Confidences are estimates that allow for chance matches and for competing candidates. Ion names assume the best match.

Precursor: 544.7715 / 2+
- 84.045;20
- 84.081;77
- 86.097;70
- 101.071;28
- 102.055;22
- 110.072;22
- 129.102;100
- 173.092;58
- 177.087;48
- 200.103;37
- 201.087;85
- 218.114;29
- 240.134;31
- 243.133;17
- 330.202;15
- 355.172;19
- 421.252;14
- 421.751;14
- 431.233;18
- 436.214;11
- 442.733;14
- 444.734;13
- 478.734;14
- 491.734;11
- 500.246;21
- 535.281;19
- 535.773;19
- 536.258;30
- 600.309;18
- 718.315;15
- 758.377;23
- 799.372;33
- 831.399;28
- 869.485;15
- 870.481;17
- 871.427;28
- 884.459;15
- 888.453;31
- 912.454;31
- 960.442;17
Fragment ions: 84.045 is imm(E-H2O) | 84.081 is imm(K-NH3) | 86.097 is imm(L/I) | 101.071 is imm(Q) | 102.055 is imm(E) | 110.072 is imm(H) | 200.103 is y2-H2O | 201.087 is y2-NH3 | 218.114 is y2 | 240.134 is b2-H2O | 355.172 is y3 | 436.214 is b7(2+) | 491.734 is b8-NH3(2+) | 500.246 is b8(2+) | 536.258 is precursor-NH3(2+) | 718.315 is y6 | 831.399 is y7 | 871.427 is b7 | 960.442 is y8
Candidate sequences:
#1 KELAEYHQA 99%
Mods: none | Monoisotopic mass: 1087.5298 Da | Mass error: -1.3 ppm | Bonds covered: 6 of 8 | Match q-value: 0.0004 | Source protein: Centriole and centriolar satellite protein OFD1 (OFD1, O75665) | Residues: 145-153 | Measured neutral mass: 1087.528 Da

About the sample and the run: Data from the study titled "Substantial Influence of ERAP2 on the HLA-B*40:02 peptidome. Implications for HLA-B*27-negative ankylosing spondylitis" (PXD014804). The sample originates from Homo sapiens. Sample conditions: strain: HMy2.C1R transfected with HLA-B*40:02; material: B lymphoblastoid cells; extract: HLA class I-bound peptides (W6/32 immunoaffinity, acid elution). Digestion protocol: none (no protease). Recorded with HCD fragmentation (instrument: Q Exactive).